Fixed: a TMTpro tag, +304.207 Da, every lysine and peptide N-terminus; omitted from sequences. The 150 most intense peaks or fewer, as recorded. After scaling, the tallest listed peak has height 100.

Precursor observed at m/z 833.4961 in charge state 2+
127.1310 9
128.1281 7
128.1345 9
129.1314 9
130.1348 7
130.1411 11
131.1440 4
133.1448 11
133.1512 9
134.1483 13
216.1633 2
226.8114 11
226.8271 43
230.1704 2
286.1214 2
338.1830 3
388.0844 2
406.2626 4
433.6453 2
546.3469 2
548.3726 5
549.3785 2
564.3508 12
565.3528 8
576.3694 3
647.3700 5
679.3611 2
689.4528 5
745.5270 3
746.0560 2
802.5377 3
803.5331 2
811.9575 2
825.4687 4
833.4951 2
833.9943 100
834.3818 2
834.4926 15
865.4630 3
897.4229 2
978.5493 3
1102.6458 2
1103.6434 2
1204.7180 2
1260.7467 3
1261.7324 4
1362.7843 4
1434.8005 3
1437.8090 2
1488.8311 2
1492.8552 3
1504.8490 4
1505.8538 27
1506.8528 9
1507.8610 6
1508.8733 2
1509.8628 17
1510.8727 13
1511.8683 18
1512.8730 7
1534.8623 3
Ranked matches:
- TGILIANDLLYR (about even, 50%)
- TGILIANDILYR (about even, 50%)
Fragment ions, taking the likeliest candidate: 127.1310 [reporter ion]; 128.1281 [reporter ion]; 128.1345 [reporter ion]; 129.1314 [reporter ion]; 130.1348 [reporter ion]; 130.1411 [reporter ion]; 131.1440 [reporter ion]; 133.1448 [reporter ion]; 133.1512 [reporter ion]; 134.1483 [reporter ion]; 338.1830 [y2]; 406.2626 [b1]; 548.3726 [a3]; 549.3785 [a3 isotope]; 564.3508 [y4]; 565.3528 [y4 isotope]; 576.3694 [b3]; 689.4528 [b4]; 802.5377 [b5]; 833.4951 [prec 2+]; 1102.6458 [b8]; 1103.6434 [b8 isotope]

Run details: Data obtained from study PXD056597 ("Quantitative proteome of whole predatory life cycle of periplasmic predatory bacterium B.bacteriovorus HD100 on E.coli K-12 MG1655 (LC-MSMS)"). The sample was taken from Bdellovibrio bacteriovorus HD100. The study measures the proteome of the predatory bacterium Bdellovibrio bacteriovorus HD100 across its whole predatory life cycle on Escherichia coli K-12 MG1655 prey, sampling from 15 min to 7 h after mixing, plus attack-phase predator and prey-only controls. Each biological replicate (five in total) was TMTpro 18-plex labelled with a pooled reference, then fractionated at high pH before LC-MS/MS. Sample conditions: strain: HD100 and K-12 MG1655; material: cell pellet; genotype: wild type; medium: Ca/HEPES buffer. Cleavage enzyme: trypsin. Data were collected on Orbitrap Fusion Lumos.